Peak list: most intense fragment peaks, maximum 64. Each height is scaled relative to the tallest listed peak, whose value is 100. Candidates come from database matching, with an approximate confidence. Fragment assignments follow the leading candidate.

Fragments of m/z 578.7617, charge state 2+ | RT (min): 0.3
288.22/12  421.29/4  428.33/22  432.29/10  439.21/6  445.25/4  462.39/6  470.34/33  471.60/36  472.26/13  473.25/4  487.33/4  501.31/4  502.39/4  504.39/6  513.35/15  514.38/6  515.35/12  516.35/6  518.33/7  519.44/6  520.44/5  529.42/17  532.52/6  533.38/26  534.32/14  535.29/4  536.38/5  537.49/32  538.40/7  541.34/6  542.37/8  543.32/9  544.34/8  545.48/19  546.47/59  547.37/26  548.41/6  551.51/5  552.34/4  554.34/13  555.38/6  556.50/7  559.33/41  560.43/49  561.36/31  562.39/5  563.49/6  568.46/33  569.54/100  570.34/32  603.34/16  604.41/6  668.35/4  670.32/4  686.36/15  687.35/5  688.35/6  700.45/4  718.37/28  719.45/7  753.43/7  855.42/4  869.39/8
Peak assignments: 569.54: parent-H2O++; 546.47: y_4; 471.60: y_8++; 718.37: y_6; 547.37: y_4 isotope; 428.33: y_7++; 529.42: y_9++; 603.34: y_5; 554.34: b_5; 288.22: y_2; 869.39: b_8; 719.45: y_6 isotope; 604.41: y_5 isotope; 439.21: b_4; 555.38: b_5 isotope; 700.45: y_6-H2O; 855.42: y_7; 421.29: b_4-H2O
Rank 1: VDSHN(deam)GEELR
How sure: firm, 98%
PTMs: deamidation on N5
Formula: C46H73N15O20
Monoisotopic mass: 1155.5156 Da
Intensity explained: 41%
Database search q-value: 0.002
Observed mass: 1155.509 Da

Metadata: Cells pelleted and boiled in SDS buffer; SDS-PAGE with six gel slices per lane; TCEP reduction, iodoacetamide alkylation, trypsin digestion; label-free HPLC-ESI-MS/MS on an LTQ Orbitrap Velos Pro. The proteins underwent trypsin digestion. Instrument | LTQ Orbitrap Velos. MS2 resolution: low (0.5 m/z tolerance).